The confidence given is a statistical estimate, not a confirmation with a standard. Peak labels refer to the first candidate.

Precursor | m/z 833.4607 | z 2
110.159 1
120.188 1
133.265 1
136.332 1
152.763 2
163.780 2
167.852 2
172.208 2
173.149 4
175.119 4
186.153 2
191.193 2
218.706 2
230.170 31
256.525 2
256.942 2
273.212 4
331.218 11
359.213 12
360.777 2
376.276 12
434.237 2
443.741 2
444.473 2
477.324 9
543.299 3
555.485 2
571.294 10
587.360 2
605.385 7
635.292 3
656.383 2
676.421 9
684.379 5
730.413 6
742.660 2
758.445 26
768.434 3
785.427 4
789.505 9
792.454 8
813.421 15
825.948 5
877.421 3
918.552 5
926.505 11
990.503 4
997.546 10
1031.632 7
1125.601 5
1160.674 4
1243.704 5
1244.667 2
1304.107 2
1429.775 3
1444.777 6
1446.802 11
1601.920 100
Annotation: intact tag at 230.17, a1 at 331.22, b1 at 359.21, y1 at 376.28, y2 at 477.32, b3-CH4SO at 571.29, y3 at 605.39, b3 at 635.29, y4 at 676.42, b4-CH4SO at 684.38, y5 at 789.51, b5-CH4SO at 813.42, b5 at 877.42, y6 at 918.55, b6-CH4SO at 926.51, b6 at 990.50, b7-CH4SO at 997.55, y7 at 1031.63, b8-CH4SO at 1125.60, y8 at 1160.67, y9-CH4SO at 1243.70
Putative IDs:
* [+229.1629]-EM[+15.9949]ELELAQTK[+229.1629] (99%)
Formula: C66[13C]8H126N14[15N]2O24S
Explained intensity: 44%
Bonds covered: 9 of 9
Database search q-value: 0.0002
Measured neutral mass: 1664.907 Da
Residues the ladder does not order: none

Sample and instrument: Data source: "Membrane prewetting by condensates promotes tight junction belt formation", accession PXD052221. Sample source (organism): Canis lupus familiaris. Sample details: strain: MDCK-II. Peptides were generated by digestion with trypsin. MS/MS acquired on Orbitrap Fusion Lumos.